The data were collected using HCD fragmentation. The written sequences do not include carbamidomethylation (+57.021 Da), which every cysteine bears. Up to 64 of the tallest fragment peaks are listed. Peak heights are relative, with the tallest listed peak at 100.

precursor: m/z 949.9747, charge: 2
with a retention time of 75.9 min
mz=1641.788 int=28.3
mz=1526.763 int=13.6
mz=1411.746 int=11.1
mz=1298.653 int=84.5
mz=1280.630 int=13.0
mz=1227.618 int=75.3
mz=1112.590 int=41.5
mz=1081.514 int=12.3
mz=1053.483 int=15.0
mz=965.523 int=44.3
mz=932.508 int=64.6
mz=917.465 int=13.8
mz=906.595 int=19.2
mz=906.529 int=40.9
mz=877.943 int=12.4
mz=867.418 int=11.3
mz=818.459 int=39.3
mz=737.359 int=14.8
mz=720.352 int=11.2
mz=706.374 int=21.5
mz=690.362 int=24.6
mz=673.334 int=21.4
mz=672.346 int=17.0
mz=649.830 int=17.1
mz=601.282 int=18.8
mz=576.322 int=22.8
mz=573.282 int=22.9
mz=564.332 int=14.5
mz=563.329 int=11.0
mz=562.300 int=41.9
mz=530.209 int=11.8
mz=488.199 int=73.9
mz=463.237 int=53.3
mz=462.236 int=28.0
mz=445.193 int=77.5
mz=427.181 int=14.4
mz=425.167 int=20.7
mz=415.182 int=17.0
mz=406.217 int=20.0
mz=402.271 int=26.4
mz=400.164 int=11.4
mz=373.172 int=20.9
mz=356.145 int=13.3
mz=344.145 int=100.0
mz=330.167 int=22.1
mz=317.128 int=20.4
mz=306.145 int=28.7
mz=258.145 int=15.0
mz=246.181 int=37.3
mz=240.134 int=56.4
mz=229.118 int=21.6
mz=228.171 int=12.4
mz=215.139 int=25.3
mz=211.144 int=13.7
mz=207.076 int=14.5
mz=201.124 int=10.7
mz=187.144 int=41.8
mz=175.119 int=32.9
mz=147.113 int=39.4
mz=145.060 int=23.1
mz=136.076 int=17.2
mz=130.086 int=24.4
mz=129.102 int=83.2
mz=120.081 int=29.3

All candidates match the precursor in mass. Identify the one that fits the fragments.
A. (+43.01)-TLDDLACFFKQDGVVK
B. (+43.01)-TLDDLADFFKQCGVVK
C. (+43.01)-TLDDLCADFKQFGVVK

Option B: (+43.01)-TLDDLADFFKQCGVVK.

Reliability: firm, 99%
Ions assigned:
120.081 → imm. F
129.102 → y1-H2O
130.086 → y1-NH3
145.060 → b1
147.113 → y1
201.124 → internal LD-CO
228.171 → y2-H2O
229.118 → internal LD
240.134 → b2-H2O
246.181 → y2
258.145 → b2
317.128 → internal CGV
344.145 → internal LDD
373.172 → b3
402.271 → y4
415.182 → internal DDLA
488.199 → b4
562.300 → y5
601.282 → b5
649.830 → y11(2+)
673.334 → y6-NH3
690.362 → y6
706.374 → y12(2+)
818.459 → y7
877.943 → y15(2+)
965.523 → y8
1112.590 → y9
1227.618 → y10
1298.653 → y11
1411.746 → y12
1526.763 → y13
1641.788 → y14